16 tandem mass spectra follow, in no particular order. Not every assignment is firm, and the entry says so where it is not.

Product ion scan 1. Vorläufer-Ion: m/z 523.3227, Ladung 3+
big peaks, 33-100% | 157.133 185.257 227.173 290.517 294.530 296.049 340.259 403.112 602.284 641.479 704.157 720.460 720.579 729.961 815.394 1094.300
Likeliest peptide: LLLLREIVINESR
Estimated confidence: possible
Fragment annotation: 227.173 is b2, 340.259 is b3

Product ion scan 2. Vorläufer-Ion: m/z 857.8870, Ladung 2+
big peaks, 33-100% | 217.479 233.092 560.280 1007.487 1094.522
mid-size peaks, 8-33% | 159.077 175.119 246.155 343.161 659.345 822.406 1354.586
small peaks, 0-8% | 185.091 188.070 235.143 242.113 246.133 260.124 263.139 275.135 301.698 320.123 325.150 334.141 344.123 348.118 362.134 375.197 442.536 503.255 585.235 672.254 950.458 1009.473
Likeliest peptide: RHEAPM[+15.9949]QMASAQDAR
Estimated confidence: possible
Other candidates: RHEAPMQM[+15.9949]ASAQDAR (possible)
Localization is not certain.
Organism: Homo sapiens
Fragment annotation, assuming the first: 175.119 is y1, 246.155 is y2, 560.280 is y5, 1354.586 is b12

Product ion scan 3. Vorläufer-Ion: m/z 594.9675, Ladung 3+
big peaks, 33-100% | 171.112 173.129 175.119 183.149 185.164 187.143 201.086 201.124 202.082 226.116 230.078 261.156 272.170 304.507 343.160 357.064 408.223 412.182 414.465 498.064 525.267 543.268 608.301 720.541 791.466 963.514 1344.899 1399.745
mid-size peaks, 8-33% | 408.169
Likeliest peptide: NDISLILNEYAEFNK
Estimated confidence: probable
Precursor error: -1.6 ppm | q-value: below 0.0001 | Organism: Homo sapiens
Fragment annotation: 202.082 is a2, 230.078 is b2, 261.156 is y2, 343.160 is b3, 408.223 is y3, 412.182 is b4-H2O, 525.267 is b5-H2O, 543.268 is b5, 608.301 is y5

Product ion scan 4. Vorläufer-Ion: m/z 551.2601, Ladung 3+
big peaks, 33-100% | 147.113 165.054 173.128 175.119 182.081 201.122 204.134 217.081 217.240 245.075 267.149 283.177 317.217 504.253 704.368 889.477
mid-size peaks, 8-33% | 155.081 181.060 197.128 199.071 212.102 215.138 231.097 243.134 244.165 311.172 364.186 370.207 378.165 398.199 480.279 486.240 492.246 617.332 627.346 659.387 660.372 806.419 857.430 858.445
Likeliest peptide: DSEDM[+15.9949]GVVVSLGTGNR
Estimated confidence: probable
Precursor error: +4.0 ppm | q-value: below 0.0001 | Organism: Homo sapiens
Fragment annotation: 175.119 is y1, 486.240 is y5-H2O, 504.253 is y5, 617.332 is y6, 704.368 is y7

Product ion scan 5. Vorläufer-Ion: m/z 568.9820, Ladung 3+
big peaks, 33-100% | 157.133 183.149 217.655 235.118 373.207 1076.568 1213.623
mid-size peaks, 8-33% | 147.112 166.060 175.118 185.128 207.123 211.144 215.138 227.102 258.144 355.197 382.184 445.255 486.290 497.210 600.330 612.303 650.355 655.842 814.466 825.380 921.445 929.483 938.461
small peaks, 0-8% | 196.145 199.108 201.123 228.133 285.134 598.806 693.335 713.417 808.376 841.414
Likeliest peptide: ALPLPHFDTINLPEK
Estimated confidence: confident
Precursor error: -0.3 ppm | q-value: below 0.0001 | Organism: Homo sapiens
Fragment annotation: 147.112 is y1, 157.133 is a2, 183.149 is int. LP-CO, 185.128 is b2, 199.108 is int. PE-CO, 207.123 is int. PH-CO, 211.144 is int. LP, 215.138 is int. TI, 227.102 is int. PE, 228.133 is int. IN, 235.118 is int. PH, 258.144 is y2-H2O, 285.134 is int. HF, 355.197 is y3-H2O, 373.207 is y3, 382.184 is int. PHF, 445.255 is int. PLPH, 486.290 is y4, 497.210 is int. PHFD, 598.806 is y10-NH3 2+, 600.330 is y5, 655.842 is y11 2+, 713.417 is y6, 814.466 is y7, 929.483 is y8, 1076.568 is y9, 1213.623 is y10

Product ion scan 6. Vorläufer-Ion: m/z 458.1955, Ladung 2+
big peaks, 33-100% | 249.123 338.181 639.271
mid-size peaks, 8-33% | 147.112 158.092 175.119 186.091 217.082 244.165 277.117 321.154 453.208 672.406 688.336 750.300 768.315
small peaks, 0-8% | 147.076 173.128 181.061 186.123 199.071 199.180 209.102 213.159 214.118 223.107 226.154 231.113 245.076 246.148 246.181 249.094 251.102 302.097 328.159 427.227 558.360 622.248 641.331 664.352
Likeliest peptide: FEGEDYR
Estimated confidence: confident
Precursor error: -0.6 ppm | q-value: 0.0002
Fragment annotation: 158.092 is y1-NH3, 175.119 is y1, 217.082 is int. ED-CO, 245.076 is int. ED, 249.123 is a2, 277.117 is b2, 302.097 is int. GED, 321.154 is y2-NH3, 338.181 is y2, 453.208 is y3, 622.248 is y5-NH3, 639.271 is y5, 750.300 is y6-H2O, 768.315 is y6

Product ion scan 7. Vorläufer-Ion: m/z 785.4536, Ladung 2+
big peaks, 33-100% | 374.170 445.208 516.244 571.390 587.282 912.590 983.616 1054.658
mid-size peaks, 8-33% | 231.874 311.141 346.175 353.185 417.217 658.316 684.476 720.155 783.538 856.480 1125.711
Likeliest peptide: [+42.0106]-MSLRQRLAQLVGR
Estimated confidence: possible
Fragment annotation: 346.175 is a3, 374.170 is b3, 912.590 is y8

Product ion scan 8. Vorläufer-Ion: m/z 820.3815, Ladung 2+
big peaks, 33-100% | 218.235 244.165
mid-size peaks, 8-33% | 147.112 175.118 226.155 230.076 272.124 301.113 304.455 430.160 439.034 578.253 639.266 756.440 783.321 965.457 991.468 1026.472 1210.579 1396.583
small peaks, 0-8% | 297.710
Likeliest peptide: DNAEAISGHSVEADPK
Estimated confidence: probable
Precursor error: -0.1 ppm | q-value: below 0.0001 | Organism: Homo sapiens
Fragment annotation: 147.112 is y1, 226.155 is y2-H2O, 230.076 is b2, 244.165 is y2, 272.124 is int. AEA, 301.113 is b3, 430.160 is b4, 1026.472 is y10, 1210.579 is y12, 1396.583 is b14

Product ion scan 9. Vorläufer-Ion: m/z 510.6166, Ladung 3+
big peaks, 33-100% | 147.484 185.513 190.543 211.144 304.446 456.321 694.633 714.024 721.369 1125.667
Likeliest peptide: LPSPVTITPSSM[+15.9949]RK
Estimated confidence: possible
Fragment annotation: 211.144 is b2, 721.369 is y6

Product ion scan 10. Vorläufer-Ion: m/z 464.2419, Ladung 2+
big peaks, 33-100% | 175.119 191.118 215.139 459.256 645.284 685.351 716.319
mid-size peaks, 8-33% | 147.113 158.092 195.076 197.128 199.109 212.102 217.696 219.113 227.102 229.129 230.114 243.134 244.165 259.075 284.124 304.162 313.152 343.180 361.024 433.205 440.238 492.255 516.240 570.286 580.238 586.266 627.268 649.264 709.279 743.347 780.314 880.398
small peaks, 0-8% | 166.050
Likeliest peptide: LEPEPNTK
Estimated confidence: probable
Precursor error: -1.8 ppm | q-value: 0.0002 | Organism: Homo sapiens
Fragment annotation: 147.113 is y1, 215.139 is a2, 243.134 is b2, 313.152 is int. PNT, 343.180 is y6 2+, 459.256 is y4, 570.286 is y5-H2O, 685.351 is y6

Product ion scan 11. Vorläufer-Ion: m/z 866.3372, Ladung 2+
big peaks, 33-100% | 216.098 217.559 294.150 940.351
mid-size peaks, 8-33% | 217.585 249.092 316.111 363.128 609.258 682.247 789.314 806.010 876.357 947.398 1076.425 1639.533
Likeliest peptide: SQM[+15.9949]TQEASDEAEDM[+15.9949]K
Estimated confidence: probable
Precursor error: -0.7 ppm | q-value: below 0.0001 | Organism: Homo sapiens
Fragment annotation: 216.098 is b2, 294.150 is y2, 363.128 is b3, 609.258 is y5, 876.357 is y8-CH4SO, 940.351 is y8, 947.398 is y9-CH4SO

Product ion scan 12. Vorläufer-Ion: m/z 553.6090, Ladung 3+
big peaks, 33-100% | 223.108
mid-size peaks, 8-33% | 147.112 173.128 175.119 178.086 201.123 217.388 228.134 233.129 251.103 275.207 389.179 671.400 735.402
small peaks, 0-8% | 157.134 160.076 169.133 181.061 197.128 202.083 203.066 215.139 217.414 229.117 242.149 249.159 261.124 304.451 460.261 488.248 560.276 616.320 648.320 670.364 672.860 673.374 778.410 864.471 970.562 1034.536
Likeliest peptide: SYLNM[+15.9949]DAIM[+15.9949]EAIKK
Estimated confidence: confident
Precursor error: -0.2 ppm | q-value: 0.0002 | Organism: Homo sapiens
Fragment annotation: 147.112 is y1, 223.108 is a2, 251.103 is b2, 275.207 is y2, 460.261 is y8 2+, 616.320 is y11-CH4SO 2+, 648.320 is y11 2+, 735.402 is y6, 1034.536 is y9

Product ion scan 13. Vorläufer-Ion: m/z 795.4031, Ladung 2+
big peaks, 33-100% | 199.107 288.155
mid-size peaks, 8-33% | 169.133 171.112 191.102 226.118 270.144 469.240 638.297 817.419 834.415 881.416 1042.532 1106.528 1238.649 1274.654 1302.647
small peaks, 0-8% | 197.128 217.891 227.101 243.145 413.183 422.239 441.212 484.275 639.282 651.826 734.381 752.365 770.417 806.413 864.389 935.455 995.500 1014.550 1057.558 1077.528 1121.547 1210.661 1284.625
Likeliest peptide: GGKPEPPAM[+15.9949]PQPVPTA
Estimated confidence: probable
Precursor error: -0.2 ppm | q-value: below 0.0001 | Organism: Homo sapiens
Fragment annotation: 169.133 is int. PV-CO, 171.112 is int. PT-CO, 191.102 is y2, 197.128 is int. PV, 199.107 is int. PT, 226.118 is b3-NH3, 227.101 is int. PE, 243.145 is b3, 270.144 is y3-H2O, 288.155 is y3, 413.183 is int. PPAM[+15.9949], 422.239 is int. PQPV, 441.212 is b9 2+, 469.240 is b5, 484.275 is y5, 638.297 is int. PPAM[+15.9949]PQ, 639.282 is int. PEPPAM[+15.9949], 651.826 is b13 2+, 734.381 is b8, 817.419 is b9-CH4SO, 864.389 is b9-NH3, 881.416 is b9, 1042.532 is b11-CH4SO, 1057.558 is y11-CH4SO, 1106.528 is b11, 1238.649 is b13-CH4SO, 1274.654 is a13, 1302.647 is b13

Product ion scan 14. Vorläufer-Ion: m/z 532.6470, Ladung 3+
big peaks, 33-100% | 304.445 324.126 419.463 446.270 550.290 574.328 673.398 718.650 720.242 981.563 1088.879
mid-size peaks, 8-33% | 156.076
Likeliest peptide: GEHLLLFLVQTVAR
Estimated confidence: probable
Precursor error: -0.2 ppm | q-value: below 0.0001 | Organism: Homo sapiens
Fragment annotation: 324.126 is b3, 446.270 is y4, 550.290 is b5, 574.328 is y5, 673.398 is y6

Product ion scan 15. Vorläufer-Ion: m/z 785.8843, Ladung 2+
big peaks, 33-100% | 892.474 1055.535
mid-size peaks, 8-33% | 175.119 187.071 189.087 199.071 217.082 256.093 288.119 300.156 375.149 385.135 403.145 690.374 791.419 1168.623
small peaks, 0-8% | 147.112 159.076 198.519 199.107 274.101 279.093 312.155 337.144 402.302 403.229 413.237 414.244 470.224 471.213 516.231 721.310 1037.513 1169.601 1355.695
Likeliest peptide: DTGEIYTTSVTLDR
Estimated confidence: confident
Precursor error: +1.2 ppm | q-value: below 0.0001 | Organism: Homo sapiens
Fragment annotation: 159.076 is int. TG, 175.119 is y1, 187.071 is int. GE, 189.087 is a2, 199.071 is b2-H2O, 217.082 is b2, 256.093 is b3-H2O, 274.101 is b3, 288.119 is int. TGE, 300.156 is int. GEI, 375.149 is a4, 385.135 is b4-H2O, 403.145 is b4, 403.229 is y3, 516.231 is b5, 690.374 is y6, 791.419 is y7, 892.474 is y8, 1037.513 is y9-H2O, 1055.535 is y9, 1168.623 is y10

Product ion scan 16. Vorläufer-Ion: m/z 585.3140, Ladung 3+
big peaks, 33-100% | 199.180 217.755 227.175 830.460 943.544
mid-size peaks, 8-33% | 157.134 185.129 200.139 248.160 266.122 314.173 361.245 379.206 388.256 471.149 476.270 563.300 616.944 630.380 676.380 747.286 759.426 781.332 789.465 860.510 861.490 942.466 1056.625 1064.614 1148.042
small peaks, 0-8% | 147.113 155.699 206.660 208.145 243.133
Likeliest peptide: NGGLGHMNIALLSDLTK
Estimated confidence: confident
Precursor error: +0.5 ppm | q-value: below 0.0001 | Organism: Homo sapiens
Fragment annotation: 147.113 is y1, 248.160 is y2, 361.245 is y3, 476.270 is y4, 563.300 is y5, 676.380 is y6, 781.332 is b8, 789.465 is y7, 860.510 is y8

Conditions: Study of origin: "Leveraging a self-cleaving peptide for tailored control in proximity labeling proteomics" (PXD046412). Organism: Homo sapiens. The study tests a T2A self-cleaving peptide and a non-cleavable mutant as matched controls for TurboID proximity labeling, so that the protein of interest is present in both experimental and control setups. It is applied to find interactors of the glucocorticoid receptor and the SARS-CoV-2 nucleocapsid and NSP7 proteins in doxycycline-inducible human cells. Protease for the digest: trypsin. Data were collected on Q Exactive HF. Processing: isotope clusters collapsed and converted to charge 1; other peaks left as measured.